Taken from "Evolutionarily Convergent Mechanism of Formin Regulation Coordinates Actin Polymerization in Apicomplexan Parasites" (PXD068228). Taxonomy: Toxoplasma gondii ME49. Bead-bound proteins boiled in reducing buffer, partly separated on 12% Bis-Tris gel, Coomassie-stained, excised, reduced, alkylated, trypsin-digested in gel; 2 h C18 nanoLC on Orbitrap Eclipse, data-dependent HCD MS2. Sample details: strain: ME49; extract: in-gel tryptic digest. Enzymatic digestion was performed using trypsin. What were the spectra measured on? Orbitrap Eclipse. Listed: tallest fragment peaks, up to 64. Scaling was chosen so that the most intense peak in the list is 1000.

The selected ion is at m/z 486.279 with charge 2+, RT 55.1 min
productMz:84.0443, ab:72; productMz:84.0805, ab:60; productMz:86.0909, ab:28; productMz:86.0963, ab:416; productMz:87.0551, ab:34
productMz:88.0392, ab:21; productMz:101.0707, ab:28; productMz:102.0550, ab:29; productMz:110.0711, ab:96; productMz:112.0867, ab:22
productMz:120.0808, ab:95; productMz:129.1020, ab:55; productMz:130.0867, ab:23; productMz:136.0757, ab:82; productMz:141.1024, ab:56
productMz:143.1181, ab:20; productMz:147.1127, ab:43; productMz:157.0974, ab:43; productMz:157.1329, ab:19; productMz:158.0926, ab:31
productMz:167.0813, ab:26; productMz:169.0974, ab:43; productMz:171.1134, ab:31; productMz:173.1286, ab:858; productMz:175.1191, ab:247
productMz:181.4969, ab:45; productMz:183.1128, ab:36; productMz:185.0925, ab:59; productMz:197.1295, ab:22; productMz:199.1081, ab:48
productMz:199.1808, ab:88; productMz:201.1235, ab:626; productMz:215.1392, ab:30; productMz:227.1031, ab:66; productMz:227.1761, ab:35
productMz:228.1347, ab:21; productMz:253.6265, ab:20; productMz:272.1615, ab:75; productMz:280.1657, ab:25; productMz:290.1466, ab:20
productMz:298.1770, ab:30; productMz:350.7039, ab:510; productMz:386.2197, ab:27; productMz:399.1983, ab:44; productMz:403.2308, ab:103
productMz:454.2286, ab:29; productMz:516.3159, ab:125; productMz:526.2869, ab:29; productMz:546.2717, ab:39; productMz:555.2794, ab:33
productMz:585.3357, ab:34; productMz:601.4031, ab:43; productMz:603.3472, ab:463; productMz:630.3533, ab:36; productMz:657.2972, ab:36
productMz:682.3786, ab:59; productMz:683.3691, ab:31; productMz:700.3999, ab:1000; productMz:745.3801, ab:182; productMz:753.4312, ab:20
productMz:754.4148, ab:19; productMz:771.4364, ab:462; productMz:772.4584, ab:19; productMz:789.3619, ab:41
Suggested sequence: ISAPSLDLR
Assignment confidence: almost certain
Modifications: none
Formula: C42H74N12O14
Cleavages seen: 6 of 8
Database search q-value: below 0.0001
Protein match: RIC1 protein (TGME49_314875, S8ETU3)
Protein positions: 2662-2670
Protein's organism: Toxoplasma gondii
Ion assignments:
productMz:84.0443, ab:72, label:?; productMz:84.0805, ab:60, label:?; productMz:86.0909, ab:28, label:?; productMz:86.0963, ab:416, label:Imm-L/I; productMz:87.0551, ab:34, label:?
productMz:88.0392, ab:21, label:Imm-D; productMz:101.0707, ab:28, label:?; productMz:102.0550, ab:29, label:?; productMz:110.0711, ab:96, label:?; productMz:112.0867, ab:22, label:Imm-R-NH3
productMz:120.0808, ab:95, label:?; productMz:129.1020, ab:55, label:?; productMz:130.0867, ab:23, label:?; productMz:136.0757, ab:82, label:?; productMz:141.1024, ab:56, label:int(AP-CO)
productMz:143.1181, ab:20, label:?; productMz:147.1127, ab:43, label:?; productMz:157.0974, ab:43, label:int(PS-CO); productMz:157.1329, ab:19, label:?; productMz:158.0926, ab:31, label:y1-NH3
productMz:167.0813, ab:26, label:int(PS-H2O); productMz:169.0974, ab:43, label:int(AP); productMz:171.1134, ab:31, label:?; productMz:173.1286, ab:858, label:a2; productMz:175.1191, ab:247, label:y1
productMz:181.4969, ab:45, label:?; productMz:183.1128, ab:36, label:b2-H2O; productMz:185.0925, ab:59, label:int(PS); productMz:197.1295, ab:22, label:?; productMz:199.1081, ab:48, label:?
productMz:199.1808, ab:88, label:?; productMz:201.1235, ab:626, label:b2; productMz:215.1392, ab:30, label:?; productMz:227.1031, ab:66, label:?; productMz:227.1761, ab:35, label:?
productMz:228.1347, ab:21, label:?; productMz:253.6265, ab:20, label:?; productMz:272.1615, ab:75, label:b3; productMz:280.1657, ab:25, label:int(PSL-H2O); productMz:290.1466, ab:20, label:?
productMz:298.1770, ab:30, label:int(PSL); productMz:350.7039, ab:510, label:y6++; productMz:386.2197, ab:27, label:y7++; productMz:399.1983, ab:44, label:?; productMz:403.2308, ab:103, label:y3
productMz:454.2286, ab:29, label:?; productMz:516.3159, ab:125, label:y4; productMz:526.2869, ab:29, label:int(PSLDL); productMz:546.2717, ab:39, label:?; productMz:555.2794, ab:33, label:?
productMz:585.3357, ab:34, label:y5-H2O; productMz:601.4031, ab:43, label:?; productMz:603.3472, ab:463, label:y5; productMz:630.3533, ab:36, label:?; productMz:657.2972, ab:36, label:?
productMz:682.3786, ab:59, label:?; productMz:683.3691, ab:31, label:y6-NH3; productMz:700.3999, ab:1000, label:y6; productMz:745.3801, ab:182, label:?; productMz:753.4312, ab:20, label:y7-H2O
productMz:754.4148, ab:19, label:y7-NH3; productMz:771.4364, ab:462, label:y7; productMz:772.4584, ab:19, label:?; productMz:789.3619, ab:41, label:?